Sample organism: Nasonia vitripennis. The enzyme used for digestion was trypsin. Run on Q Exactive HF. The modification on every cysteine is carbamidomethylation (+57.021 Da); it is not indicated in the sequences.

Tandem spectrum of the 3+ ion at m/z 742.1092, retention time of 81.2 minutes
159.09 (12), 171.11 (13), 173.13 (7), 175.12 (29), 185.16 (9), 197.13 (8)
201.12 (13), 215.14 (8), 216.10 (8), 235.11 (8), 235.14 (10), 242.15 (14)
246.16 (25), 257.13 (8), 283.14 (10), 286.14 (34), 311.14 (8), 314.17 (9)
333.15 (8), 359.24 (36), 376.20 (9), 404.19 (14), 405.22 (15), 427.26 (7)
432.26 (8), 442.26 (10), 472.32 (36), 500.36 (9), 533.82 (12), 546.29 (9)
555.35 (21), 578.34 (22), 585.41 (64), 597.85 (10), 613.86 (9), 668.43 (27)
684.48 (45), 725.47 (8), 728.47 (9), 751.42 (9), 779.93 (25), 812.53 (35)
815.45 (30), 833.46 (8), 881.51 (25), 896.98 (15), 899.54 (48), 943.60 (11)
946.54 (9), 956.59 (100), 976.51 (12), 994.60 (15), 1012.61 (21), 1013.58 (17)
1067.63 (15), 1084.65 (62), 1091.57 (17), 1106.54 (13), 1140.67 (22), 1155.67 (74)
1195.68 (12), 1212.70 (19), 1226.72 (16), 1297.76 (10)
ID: KIAEILGSSLQQGSQVLLLAR (confidence 0.99)
Modifications: none | Molecular formula: C98H174N28O30 | Theoretical neutral mass: 2223.2951 Da | Matched intensity: 56% | Source protein: Sepiapterin reductase (A0A7M7GBY9) | Residues: 24-44 | Organism: Nasonia vitripennis | Neutral mass: 2223.306 Da | Residues whose order the peaks leave open: K1-E4, G7-L10, G13-S14
Annotation:
175.12 → y1
246.16 → y2
359.24 → y3
472.32 → y4
585.41 → y5
684.48 → y6
812.53 → y7
956.59 → y9
1084.65 → y10
1212.70 → y11
442.26 → b4
555.35 → b5
668.43 → b6
1012.61 → b10
1140.67 → b11
1067.63 → y10-NH3
533.82 → y10-H2O++
1195.68 → y11-NH3
597.85 → y11-H2O++
881.51 → b9-H2O
994.60 → b10-H2O
171.11 → LG internal
173.13 → SL-CO internal
201.12 → SL internal
216.10 → SQ internal
242.15 → LQ internal
257.13 → QQ internal
427.26 → IAEI internal